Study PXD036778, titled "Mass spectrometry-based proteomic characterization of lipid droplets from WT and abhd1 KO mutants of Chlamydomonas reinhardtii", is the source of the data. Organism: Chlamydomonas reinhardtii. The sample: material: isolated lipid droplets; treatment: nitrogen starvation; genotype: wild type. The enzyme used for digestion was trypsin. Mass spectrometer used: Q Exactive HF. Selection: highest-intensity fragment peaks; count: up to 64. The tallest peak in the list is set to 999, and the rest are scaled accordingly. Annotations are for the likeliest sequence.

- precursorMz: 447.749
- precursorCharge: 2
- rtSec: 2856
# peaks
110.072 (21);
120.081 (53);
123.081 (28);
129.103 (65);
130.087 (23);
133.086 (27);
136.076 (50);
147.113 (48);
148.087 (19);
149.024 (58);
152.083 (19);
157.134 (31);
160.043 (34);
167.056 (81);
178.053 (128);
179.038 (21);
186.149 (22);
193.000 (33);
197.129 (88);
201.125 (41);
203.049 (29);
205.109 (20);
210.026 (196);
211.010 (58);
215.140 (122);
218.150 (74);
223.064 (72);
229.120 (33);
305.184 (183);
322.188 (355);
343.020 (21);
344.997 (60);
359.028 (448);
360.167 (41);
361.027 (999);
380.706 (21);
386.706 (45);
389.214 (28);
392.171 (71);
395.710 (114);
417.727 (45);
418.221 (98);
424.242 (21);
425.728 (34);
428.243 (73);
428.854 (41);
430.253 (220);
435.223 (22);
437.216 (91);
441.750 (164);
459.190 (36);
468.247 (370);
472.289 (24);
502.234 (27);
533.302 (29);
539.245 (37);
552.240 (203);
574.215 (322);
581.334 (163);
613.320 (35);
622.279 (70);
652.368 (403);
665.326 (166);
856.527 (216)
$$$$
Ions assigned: 129.103 (y1-H2O); 130.087 (y1-NH3); 136.076 (Y immonium); 147.113 (y1); 201.125 (y2-NH3); 215.140 (a2); 218.150 (y2); 305.184 (y3); 435.223 (int. ALYS); 468.247 (y4); 581.334 (y5); 652.368 (y6)
Best match: ELALYSAK (confidence 0.99)
Modified residues: none; Formula: C41H67N9O13; Theoretical neutral mass: 893.4858 Da; Cleavages seen: 6 of 7; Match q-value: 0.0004; From protein: 14-3-3-like protein (erb14, Q7X7A7); Protein positions: 8-15